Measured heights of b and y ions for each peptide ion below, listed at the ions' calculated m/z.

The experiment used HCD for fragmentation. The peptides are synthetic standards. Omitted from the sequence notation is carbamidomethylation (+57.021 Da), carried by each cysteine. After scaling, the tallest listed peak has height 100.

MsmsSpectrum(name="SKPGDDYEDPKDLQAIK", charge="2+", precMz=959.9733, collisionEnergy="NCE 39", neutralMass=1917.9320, data=[
    (912.551,100.0,"y8+"),
    (147.113,60.0,"y1+"),
    (331.234,33.7,"y3+"),
    (260.197,28.9,"y2+"),
    (313.187,27.9,"b3+"),
    (572.377,26.1,"y5+"),
    (216.134,25.3,"b2+"),
    (1007.395,23.4,"b9+"),
    (459.293,17.3,"y4+"),
    (1027.578,12.2,"y9+"),
    (687.404,11.5,"y6+"),
    (852.410,6.9,"y15++"),
    (803.883,6.1,"y14++"),
    (456.779,5.3,"y8++")
])

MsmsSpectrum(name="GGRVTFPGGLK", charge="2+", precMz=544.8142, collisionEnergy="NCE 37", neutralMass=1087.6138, data=[
    (147.113,100.0,"y1+"),
    (829.432,94.9,"b9+"),
    (471.293,55.4,"y5+"),
    (618.336,54.3,"b6+"),
    (260.197,22.5,"y2+"),
    (271.151,19.4,"b3+"),
    (317.218,19.0,"y3+"),
    (942.516,17.7,"b10+"),
    (772.410,13.4,"b8+"),
    (374.240,11.9,"y4+"),
    (415.219,11.6,"b9++"),
    (386.709,10.8,"b8++"),
    (719.409,8.8,"y7+"),
    (358.198,6.4,"b7++"),
    (818.477,6.2,"y8+"),
    (370.220,5.2,"b4+"),
    (115.050,4.7,"b2+"),
    (715.389,2.1,"b7+"),
    (309.672,1.7,"b6++"),
    (487.793,0.9,"y9++"),
    (471.761,0.8,"b10++"),
    (516.303,0.6,"y10++"),
    (236.137,0.6,"b5++"),
    (409.742,0.2,"y8++")
])

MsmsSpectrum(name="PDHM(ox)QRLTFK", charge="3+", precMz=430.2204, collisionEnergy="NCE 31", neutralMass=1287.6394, data=[
    (147.113,100.0,"y1+"),
    (538.787,36.1,"y8++"),
    (596.301,28.1,"y9++"),
    (294.181,24.5,"y2+"),
    (213.087,24.2,"b2+"),
    (498.240,21.3,"b8++"),
    (470.258,8.1,"y7++"),
    (792.473,7.0,"y6+"),
    (391.174,7.0,"b6++"),
    (447.716,5.9,"b7++"),
    (395.229,5.4,"y3+"),
    (350.146,5.1,"b3+")
])